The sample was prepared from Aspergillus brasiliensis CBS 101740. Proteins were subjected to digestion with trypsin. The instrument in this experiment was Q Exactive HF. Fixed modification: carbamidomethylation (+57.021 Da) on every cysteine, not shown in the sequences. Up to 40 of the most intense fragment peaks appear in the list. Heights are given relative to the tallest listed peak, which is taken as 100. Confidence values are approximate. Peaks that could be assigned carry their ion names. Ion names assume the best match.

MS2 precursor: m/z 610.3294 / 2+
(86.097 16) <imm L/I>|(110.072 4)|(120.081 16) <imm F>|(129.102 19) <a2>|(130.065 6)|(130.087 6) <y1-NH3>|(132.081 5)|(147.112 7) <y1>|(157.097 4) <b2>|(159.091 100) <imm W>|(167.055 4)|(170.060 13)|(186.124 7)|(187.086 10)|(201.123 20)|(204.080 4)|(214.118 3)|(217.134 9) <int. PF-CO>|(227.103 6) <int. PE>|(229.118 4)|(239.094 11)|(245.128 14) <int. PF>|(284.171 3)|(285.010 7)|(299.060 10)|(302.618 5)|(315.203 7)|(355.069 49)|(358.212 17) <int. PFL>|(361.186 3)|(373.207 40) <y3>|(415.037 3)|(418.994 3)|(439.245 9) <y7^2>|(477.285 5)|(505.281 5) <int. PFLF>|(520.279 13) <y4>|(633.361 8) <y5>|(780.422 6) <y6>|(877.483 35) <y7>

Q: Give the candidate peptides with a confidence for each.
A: GVWPFLFPEK (0.99)